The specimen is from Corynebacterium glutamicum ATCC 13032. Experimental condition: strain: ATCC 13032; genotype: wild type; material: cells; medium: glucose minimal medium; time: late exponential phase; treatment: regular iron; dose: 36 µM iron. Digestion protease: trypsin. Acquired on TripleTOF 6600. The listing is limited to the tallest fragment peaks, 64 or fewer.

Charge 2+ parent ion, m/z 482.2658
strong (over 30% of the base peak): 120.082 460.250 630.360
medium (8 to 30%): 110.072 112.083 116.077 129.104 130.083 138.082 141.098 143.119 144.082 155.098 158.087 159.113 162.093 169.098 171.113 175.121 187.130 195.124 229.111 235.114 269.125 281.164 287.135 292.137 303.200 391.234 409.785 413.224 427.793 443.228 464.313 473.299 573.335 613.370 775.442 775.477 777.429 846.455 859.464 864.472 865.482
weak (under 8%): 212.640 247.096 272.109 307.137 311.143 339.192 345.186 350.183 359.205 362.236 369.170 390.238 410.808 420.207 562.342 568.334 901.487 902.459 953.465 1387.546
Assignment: VSFGIGVER 0.99
PTMs: none
Formula: C43H70N12O13
Monoisotopic mass: 962.5185 Da
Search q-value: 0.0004
From protein: Large ribosomal subunit protein bL19 (rplS, Q8NNZ0)
Taxon: Corynebacterium glutamicum
Measured neutral mass: 962.517 Da
Labelled peaks:
120.082,imm F
159.113,a2
169.098,b2-H2O
175.121,y1
287.135,y2-NH3
443.228,y4-NH3
460.250,y4
573.335,y5
630.360,y6
777.429,y7
846.455,y8-H2O
864.472,y8